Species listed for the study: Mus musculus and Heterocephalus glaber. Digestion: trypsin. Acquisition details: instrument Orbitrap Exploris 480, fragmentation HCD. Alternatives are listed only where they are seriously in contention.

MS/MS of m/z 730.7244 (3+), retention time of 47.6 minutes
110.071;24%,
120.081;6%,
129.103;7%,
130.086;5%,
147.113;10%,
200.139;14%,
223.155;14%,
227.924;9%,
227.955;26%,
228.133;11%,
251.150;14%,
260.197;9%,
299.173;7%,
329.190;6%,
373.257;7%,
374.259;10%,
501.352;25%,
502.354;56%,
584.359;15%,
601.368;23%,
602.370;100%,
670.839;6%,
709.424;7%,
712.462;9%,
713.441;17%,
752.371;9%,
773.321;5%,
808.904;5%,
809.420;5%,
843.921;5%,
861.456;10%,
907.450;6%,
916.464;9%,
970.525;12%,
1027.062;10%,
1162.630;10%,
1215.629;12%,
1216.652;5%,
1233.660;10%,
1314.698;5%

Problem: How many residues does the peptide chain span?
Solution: The peptide has 18 residues.

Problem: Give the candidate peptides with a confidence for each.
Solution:
* HLDYEDLGRLQYLSQVLK - 0.99

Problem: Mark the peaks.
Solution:
- y1, 147.113
- y2, 260.197
- y12 2+, 709.424
- y16 2+, 970.525
- y17 2+, 1027.062
- b2, 251.150
- b6, 773.321
- b11 2+, 670.839
- b12 2+, 752.371
- b13 2+, 808.904
- b15 2+, 916.464
- y1-H2O, 129.103
- y1-NH3, 130.086
- b14-NH3 2+, 843.921
- b15-H2O 2+, 907.450
- a2, 223.155
- imm(H), 110.071

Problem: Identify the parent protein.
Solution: Cholesterol 24-hydroxylase (Cyp46a1, Q9WVK8, Mus musculus), residues 341 to 358; it is shared, with other genes numbering 2.

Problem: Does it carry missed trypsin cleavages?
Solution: Missed sites: 1, after R9.

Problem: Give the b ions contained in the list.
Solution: b2, b6, b11, b12, b13 and b15.

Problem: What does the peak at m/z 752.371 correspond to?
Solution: The ion b12 2+ accounts for m/z 752.371: the first 12 residues (HLDYEDLGRLQY), charge 2+.